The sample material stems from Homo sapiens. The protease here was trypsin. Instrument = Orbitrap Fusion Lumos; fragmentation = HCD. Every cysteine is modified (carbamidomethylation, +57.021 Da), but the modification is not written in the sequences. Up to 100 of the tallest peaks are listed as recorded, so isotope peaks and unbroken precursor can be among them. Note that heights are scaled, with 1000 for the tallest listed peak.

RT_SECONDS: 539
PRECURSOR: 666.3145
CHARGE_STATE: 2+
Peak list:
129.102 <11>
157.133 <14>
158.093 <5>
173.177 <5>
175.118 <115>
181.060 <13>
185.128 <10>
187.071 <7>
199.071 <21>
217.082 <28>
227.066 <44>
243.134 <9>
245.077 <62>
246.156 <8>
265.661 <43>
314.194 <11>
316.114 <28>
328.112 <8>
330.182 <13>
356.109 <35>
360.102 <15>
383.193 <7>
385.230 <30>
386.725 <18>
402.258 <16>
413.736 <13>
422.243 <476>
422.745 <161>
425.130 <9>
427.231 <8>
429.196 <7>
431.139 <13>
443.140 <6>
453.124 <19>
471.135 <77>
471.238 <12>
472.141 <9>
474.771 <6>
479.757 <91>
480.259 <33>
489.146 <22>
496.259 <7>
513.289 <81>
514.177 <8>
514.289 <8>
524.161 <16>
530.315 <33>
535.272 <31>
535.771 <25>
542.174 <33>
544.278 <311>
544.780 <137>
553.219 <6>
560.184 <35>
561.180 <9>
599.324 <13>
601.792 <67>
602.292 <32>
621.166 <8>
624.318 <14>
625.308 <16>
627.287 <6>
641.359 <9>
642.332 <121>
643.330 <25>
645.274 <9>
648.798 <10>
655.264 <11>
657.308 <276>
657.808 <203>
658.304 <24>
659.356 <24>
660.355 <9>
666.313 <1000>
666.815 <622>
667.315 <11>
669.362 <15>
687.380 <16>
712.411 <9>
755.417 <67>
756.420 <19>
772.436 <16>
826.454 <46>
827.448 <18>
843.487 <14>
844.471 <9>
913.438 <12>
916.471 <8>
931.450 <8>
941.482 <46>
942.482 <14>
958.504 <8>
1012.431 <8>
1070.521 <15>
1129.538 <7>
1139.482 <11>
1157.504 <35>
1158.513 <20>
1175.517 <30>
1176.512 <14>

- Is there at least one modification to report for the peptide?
  Modifications to report: none.

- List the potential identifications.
  EDEDALEQARR - very high

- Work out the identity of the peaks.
  175.118 y1; 402.258 y3; 530.315 y4; 659.356 y5; 330.182 y5^2; 772.436 y6; 386.725 y6^2; 843.487 y7; 422.243 y7^2; 958.504 y8; 479.757 y8^2; 544.278 y9^2; 601.792 y10^2; 245.077 b2; 489.146 b4; 560.184 b5; 1157.504 b10; 158.093 y1-NH3; 314.194 y2-NH3; 385.230 y3-NH3; 513.289 y4-NH3; 642.332 y5-NH3; 755.417 y6-NH3; 826.454 y7-NH3; 941.482 y8-NH3; 1070.521 y9-NH3; 535.272 y9-H2O^2; 227.066 b2-H2O; 356.109 b3-H2O; 471.135 b4-H2O; 542.174 b5-H2O; 217.082 a2; 657.308 parent-H2O^2; 666.313 parent^2; 157.133 internal AL-CO; 185.128 internal AL; 187.071 internal DA; 243.134 internal LE; 316.114 internal EDA; 360.102 internal DED; 429.196 internal EDAL; 431.139 internal DEDA; 422.745 y7^2 M+1; 472.141 b4-H2O M+1; 480.259 y8^2 M+1; 514.289 y4-NH3 M+1; 535.771 y9-H2O^2 M+1; 544.780 y9^2 M+1; 602.292 y10^2 M+1; 643.330 y5-NH3 M+1; 657.808 parent-H2O^2 M+1; 658.304 parent-H2O^2 M+2; 660.355 y5 M+1; 666.815 parent^2 M+1; 667.315 parent^2 M+2; 756.420 y6-NH3 M+1; 942.482 y8-NH3 M+1; 1158.513 b10 M+1